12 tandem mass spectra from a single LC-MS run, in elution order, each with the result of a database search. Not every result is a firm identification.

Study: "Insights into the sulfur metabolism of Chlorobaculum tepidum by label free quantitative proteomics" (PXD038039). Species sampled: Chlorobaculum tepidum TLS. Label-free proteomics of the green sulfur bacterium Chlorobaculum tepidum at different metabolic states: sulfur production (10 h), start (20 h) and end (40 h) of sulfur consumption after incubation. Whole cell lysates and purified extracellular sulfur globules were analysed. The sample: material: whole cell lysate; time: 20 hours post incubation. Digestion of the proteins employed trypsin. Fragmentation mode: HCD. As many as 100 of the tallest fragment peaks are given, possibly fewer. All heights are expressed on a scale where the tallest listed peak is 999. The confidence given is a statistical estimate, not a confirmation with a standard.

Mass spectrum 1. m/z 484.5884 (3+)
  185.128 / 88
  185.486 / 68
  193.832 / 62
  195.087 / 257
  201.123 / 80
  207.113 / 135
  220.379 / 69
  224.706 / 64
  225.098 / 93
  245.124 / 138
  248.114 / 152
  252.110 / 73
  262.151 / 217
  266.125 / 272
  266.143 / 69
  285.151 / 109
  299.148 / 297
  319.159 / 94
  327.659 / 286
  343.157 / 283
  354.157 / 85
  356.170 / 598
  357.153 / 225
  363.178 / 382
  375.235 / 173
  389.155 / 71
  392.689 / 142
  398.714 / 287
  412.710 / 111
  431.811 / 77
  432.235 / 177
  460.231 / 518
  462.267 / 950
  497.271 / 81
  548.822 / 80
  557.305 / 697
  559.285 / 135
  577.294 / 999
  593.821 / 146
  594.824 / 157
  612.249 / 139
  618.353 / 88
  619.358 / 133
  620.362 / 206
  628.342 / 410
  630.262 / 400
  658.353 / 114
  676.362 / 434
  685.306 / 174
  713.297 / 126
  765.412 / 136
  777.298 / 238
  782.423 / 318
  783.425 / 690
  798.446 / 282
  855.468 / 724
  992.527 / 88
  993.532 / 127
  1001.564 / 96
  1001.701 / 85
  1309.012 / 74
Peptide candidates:
#1 HGAPPHGGIAPGLDR (0.99)
Fragment ions:
- y9, 855.468
- y5, 557.305
- b8^2, 356.170
- b5, 460.231
- y6, 628.342
- b4, 363.178
- b6^2, 299.148
- b7^2, 327.659
- y8, 798.446
- b3, 266.125
- b2, 195.087
- a5, 432.235
- b3-H2O, 248.114
- y12^2, 593.821
- b9^2, 412.710
- y10, 992.527
- HGG internal, 252.110
Probably mixed in: FSHGGSGM(+15.99)VDSISR (3+), giving y2 262.151, y3 375.235, y4 462.267, y5 577.294, b7 630.262, y6 676.362, b8 777.298

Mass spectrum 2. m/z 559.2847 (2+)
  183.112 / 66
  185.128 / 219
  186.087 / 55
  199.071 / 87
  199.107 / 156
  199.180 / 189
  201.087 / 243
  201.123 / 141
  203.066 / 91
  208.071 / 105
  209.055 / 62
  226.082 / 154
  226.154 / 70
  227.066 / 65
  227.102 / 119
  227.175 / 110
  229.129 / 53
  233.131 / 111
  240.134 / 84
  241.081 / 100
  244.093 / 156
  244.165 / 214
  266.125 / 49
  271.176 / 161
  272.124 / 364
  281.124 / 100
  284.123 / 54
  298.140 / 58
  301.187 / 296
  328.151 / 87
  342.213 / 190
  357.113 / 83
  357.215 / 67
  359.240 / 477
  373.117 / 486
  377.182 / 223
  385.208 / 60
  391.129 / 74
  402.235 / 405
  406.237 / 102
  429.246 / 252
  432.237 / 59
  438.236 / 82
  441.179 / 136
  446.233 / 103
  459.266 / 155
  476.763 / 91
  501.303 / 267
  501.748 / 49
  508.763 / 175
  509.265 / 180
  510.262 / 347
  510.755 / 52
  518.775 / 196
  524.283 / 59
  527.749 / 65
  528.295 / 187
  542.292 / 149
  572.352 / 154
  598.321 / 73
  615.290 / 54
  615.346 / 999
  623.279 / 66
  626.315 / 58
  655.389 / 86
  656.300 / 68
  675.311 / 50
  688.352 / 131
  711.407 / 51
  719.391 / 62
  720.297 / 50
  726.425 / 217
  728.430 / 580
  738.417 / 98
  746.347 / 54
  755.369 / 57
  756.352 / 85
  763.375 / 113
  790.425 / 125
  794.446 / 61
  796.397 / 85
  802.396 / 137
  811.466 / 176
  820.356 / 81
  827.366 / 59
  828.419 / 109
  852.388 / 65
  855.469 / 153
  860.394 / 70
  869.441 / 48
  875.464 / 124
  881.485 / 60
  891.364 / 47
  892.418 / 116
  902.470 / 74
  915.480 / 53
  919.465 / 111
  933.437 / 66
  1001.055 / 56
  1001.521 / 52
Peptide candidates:
#1 TPEAM(+15.99)LANVR (0.90)
Fragment ions:
- y7-CH4SO, 726.425
- y9^2 isotope, 509.265
- y9^2, 508.763
- b2, 199.107
- y4, 459.266
- y5, 572.352
- y8-CH4SO, 855.469
- y7, 790.425
- y8, 919.465
- y9-CH4SO^2, 476.763
- b3, 328.151
- y6-CH4SO, 655.389
- y6, 719.391
- b8-NH3, 827.366
Probably mixed in: ENM(+15.99)INVTGPK (2+), giving b2 244.093, y2 244.165, y3 301.187, b3 391.129, y4 402.235, y5 501.303, y6 615.346, y7 728.430, y8 875.464

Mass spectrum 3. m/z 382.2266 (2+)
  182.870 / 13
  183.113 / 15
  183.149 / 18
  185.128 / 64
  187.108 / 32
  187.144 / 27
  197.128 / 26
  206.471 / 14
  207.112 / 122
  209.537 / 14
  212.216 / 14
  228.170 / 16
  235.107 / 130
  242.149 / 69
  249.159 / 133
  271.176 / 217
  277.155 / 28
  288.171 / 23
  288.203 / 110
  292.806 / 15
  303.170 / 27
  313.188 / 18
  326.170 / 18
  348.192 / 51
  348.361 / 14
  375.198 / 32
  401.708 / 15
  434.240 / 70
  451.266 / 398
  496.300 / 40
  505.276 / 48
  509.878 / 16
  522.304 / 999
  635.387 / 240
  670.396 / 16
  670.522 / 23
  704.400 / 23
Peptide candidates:
#1 GAIAYIR (0.99)
Fragment ions:
- y4, 522.304
- y3, 451.266
- y5, 635.387
- y2-NH3, 271.176
- YI-CO internal, 249.159
- AY internal, 235.107
- AY-CO internal, 207.112
- y2, 288.203
- y3-NH3, 434.240
- b3, 242.149
- AI internal, 185.128
- IAY internal, 348.192
- y4-NH3, 505.276
- YI internal, 277.155
- b4, 313.188

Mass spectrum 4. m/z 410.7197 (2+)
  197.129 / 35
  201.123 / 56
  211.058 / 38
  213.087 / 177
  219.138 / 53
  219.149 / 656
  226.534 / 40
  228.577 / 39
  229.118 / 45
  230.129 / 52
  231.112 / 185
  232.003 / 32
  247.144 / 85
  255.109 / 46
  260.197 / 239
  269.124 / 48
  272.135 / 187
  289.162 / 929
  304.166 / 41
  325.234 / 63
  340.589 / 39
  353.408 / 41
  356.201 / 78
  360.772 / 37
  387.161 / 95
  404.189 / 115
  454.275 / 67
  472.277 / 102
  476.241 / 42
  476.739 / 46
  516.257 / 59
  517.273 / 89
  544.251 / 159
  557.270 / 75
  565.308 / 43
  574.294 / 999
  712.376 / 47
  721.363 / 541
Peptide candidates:
#1 VFGLDNR (0.99)
Fragment ions:
- y5, 574.294
- y2, 289.162
- a2, 219.149
- y6, 721.363
- y2-NH3, 272.135
- y3, 404.189
- y3-NH3, 387.161
- y4, 517.273
- b2, 247.144
- y5-NH3, 557.270
- LD-CO internal, 201.123
- LD internal, 229.118
- b3, 304.166

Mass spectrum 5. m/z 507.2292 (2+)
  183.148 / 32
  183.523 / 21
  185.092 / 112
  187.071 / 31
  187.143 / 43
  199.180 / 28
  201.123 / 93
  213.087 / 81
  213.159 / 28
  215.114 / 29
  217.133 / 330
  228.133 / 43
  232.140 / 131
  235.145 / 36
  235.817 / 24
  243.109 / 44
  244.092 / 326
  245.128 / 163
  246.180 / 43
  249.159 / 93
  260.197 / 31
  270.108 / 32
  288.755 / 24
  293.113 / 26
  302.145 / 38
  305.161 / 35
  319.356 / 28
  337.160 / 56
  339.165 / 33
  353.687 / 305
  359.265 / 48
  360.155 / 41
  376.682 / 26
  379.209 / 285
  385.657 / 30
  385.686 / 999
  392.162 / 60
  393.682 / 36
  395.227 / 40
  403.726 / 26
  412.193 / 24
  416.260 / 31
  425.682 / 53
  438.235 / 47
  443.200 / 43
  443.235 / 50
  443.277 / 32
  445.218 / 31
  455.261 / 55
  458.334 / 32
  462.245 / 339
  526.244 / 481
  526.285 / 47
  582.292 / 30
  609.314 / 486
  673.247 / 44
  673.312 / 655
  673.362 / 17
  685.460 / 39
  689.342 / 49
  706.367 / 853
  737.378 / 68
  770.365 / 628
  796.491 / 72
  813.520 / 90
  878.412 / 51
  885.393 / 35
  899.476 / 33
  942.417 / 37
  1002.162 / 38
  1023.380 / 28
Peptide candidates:
#1 AGDPFM(+15.99)FGR (0.99)
Fragment ions:
- y6^2, 385.686
- y6-CH4SO, 706.367
- y5, 673.312
- y6, 770.365
- y5-CH4SO, 609.314
- y4, 526.244
- y4-CH4SO, 462.245
- PF-CO internal, 217.133
- b3, 244.092
- y6-CH4SO^2, 353.687
- y3, 379.209
- PF internal, 245.128
- y2, 232.140
- DP-CO internal, 185.092
- DP internal, 213.087
- PFM(+15.99) internal, 392.162
- y5^2, 337.160
- y8-CH4SO, 878.412
- y7^2, 443.200
- DPF internal, 360.155
- y8, 942.417
- y5-CH4SO^2, 305.161
- y7, 885.393
- GDP internal, 270.108
- y2-NH3, 215.114

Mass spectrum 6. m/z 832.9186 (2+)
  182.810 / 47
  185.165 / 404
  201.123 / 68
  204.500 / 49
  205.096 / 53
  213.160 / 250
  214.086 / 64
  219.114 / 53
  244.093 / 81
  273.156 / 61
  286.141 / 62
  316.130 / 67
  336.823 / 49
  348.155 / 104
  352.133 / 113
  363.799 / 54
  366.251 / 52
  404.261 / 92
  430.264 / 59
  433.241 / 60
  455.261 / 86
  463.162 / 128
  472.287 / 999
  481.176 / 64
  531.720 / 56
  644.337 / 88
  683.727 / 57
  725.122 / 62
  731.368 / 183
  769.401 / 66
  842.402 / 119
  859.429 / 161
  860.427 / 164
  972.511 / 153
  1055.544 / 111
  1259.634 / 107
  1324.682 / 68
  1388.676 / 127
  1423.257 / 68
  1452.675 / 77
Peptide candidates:
#1 VIEGFM(+15.99)IQSGDPLSR (0.90)
Fragment ions:
- y4, 472.287
- a2, 185.165
- b2, 213.160
- y7, 731.368
- y8 isotope, 860.427
- y8, 859.429
- y9, 972.511
- y13-CH4SO, 1388.676
- y8-NH3, 842.402
- GFM(+15.99) internal, 352.133
- y10-CH4SO, 1055.544
- y12-CH4SO, 1259.634
- y6, 644.337
- y4-NH3, 455.261
- y13, 1452.675
- LS internal, 201.123
- EGFM(+15.99) internal, 481.176
- GF internal, 205.096

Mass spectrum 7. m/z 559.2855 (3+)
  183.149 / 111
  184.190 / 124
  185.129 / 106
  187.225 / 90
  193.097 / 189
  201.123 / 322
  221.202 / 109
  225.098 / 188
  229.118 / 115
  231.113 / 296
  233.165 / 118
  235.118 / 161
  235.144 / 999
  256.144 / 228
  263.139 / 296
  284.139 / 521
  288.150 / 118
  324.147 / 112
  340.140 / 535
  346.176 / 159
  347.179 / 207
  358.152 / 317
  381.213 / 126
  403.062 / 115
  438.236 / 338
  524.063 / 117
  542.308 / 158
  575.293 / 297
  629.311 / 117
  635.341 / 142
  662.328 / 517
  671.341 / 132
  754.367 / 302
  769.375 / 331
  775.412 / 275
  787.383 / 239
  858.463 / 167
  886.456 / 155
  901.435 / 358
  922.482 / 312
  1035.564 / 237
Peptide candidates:
#1 GYHPWLFISHGFSK (0.99)
Fragment ions:
- b3-H2O, 340.140
- y6, 662.328
- b7, 901.435
- y4, 438.236
- b3, 358.152
- y8, 922.482
- b6, 754.367
- y5, 575.293
- y7, 775.412
- y9, 1035.564
- a2, 193.097
- y3, 381.213
- y5^2, 288.150

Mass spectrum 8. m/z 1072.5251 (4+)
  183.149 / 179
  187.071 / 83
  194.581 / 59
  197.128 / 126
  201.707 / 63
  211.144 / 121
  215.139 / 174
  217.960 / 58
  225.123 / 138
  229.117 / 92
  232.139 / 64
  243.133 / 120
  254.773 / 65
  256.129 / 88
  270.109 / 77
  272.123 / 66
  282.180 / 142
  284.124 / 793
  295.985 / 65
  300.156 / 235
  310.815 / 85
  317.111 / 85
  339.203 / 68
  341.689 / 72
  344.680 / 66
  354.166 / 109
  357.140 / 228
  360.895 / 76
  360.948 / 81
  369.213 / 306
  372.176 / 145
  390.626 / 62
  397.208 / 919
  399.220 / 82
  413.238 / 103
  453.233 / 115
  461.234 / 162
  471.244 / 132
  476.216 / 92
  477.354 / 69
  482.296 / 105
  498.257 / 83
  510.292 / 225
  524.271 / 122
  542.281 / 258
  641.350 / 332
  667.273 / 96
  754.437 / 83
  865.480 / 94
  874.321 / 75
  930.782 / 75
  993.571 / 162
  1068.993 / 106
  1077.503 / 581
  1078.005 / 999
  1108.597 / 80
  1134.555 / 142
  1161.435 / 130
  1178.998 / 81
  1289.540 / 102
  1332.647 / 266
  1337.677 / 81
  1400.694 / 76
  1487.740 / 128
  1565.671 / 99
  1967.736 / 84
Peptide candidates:
#1 EIEVAVLGNSDPLASEPGEIIPGSDFYSYEDKYIKNEAK (0.90)
Fragment ions:
- y18^2 isotope, 1078.005
- DPLA internal, 397.208
- EPG internal, 284.124
- y18^2, 1077.503
- b6, 641.350
- PLAS internal, 369.213
- b5, 542.281
- EVA internal, 300.156
- PGSD internal, 357.140
- PGEII internal, 510.292
- a2, 215.139
- y8, 993.571
- y4, 461.234
- b3, 372.176
- PLA internal, 282.180
- b2-H2O, 225.123
- b4, 471.244
- y12, 1487.740
- b5-H2O, 524.271
- b2, 243.133
- b4-H2O, 453.233
- b3-H2O, 354.166
- y18-NH3^2, 1068.993
- IEVA internal, 413.238
- PGSDFY internal, 667.273
- y7, 865.480
- NSD internal, 317.111
- b7, 754.437
- PLASE internal, 498.257
- EVAV internal, 399.220
- y9, 1108.597
- y11, 1400.694

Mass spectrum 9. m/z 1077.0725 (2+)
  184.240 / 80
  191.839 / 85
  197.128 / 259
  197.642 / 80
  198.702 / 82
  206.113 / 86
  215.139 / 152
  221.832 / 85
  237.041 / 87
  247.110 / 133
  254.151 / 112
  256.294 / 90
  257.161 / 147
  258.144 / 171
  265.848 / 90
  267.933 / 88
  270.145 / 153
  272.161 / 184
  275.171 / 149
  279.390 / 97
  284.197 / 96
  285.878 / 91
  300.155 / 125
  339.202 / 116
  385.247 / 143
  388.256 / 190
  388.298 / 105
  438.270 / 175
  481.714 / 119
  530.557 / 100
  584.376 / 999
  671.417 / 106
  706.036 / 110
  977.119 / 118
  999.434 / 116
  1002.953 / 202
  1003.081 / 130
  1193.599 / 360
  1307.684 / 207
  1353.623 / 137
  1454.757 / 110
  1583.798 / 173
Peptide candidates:
#1 LGLTSVEFISEYTEPVIQK (0.90)
Fragment ions:
- y5, 584.376
- y10, 1193.599
- y3, 388.256
- GLT internal, 272.161
- PVIQ internal, 438.270
- y2-NH3, 258.144
- y2, 275.171
- y2-H2O, 257.161
- b4, 385.247
- GLT-H2O internal, 254.151
- b3, 284.197

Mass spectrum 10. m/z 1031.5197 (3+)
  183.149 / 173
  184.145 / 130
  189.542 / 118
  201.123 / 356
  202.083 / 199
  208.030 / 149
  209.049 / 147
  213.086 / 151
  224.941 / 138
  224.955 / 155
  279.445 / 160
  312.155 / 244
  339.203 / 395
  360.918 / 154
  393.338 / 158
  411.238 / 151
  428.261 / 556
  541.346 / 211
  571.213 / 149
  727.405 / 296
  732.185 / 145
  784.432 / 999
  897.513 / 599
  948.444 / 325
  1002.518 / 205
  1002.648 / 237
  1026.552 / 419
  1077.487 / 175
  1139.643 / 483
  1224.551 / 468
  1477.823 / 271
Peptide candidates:
#1 SIISDTTQYFESNEPLQLELGGELPGVR (0.90)
Fragment ions:
- y8, 784.432
- y9, 897.513
- y4, 428.261
- y11, 1139.643
- y10, 1026.552
- PLQ internal, 339.203
- b2, 201.123
- y7, 727.405
- y14, 1477.823
- y5, 541.346
- SN internal, 202.083
- y4-NH3, 411.238

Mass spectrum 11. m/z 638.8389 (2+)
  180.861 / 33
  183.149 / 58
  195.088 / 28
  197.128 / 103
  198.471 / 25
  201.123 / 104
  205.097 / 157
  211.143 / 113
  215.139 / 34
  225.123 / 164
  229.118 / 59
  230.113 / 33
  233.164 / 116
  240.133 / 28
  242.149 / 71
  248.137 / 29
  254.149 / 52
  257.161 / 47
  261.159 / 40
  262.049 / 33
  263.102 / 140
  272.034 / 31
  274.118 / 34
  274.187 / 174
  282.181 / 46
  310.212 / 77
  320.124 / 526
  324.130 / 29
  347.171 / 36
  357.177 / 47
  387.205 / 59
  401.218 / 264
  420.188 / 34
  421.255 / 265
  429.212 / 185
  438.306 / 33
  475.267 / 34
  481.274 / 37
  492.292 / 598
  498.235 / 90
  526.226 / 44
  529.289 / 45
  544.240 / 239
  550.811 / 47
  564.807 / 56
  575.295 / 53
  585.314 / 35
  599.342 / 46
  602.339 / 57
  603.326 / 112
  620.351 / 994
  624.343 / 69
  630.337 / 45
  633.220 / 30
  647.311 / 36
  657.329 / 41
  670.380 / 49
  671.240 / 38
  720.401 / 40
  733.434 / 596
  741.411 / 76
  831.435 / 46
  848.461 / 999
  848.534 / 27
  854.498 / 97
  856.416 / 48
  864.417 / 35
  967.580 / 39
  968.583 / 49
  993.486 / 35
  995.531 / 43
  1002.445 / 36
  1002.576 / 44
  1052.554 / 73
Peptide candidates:
#1 (-17.03)-QLGFDIQAFVR (0.99)
Fragment ions:
- y7, 848.461
- y5, 620.351
- y4, 492.292
- y6, 733.434
- GFD internal, 320.124
- y3, 421.255
- a4, 401.218
- b5, 544.240
- b4, 429.212
- y2, 274.187
- b2, 225.123
- GF internal, 205.097
- FD internal, 263.102
- y5-NH3, 603.326
- DI-CO internal, 201.123
- a2, 197.128
- y9, 1052.554
- IQ internal, 242.149
- DI internal, 229.118
- a3, 254.149
- b8, 856.416
- DIQ internal, 357.177
- y2-NH3, 257.161
- y7-NH3, 831.435
- b5-H2O, 526.226
- y8, 995.531
- b6, 657.329
- QAF internal, 347.171
- y4-NH3, 475.267

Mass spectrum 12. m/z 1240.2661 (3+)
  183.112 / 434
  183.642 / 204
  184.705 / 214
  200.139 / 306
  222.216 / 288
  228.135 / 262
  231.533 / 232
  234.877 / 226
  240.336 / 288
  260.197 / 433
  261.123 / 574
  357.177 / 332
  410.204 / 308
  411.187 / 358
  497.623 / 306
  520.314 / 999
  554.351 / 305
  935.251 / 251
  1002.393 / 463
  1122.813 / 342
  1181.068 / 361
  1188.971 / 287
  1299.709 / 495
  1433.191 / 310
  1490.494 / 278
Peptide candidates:
#1 QVEAGADAIQIFDSWASALSEDDYREFALPYIK (0.60)
Fragment ions:
- y4, 520.314
- PY internal, 261.123
- y10, 1299.709
- y2, 260.197
- y20^2, 1181.068
- b4-NH3, 411.187
- b3, 357.177
- b4-H2O, 410.204
- a2, 200.139
- b2, 228.135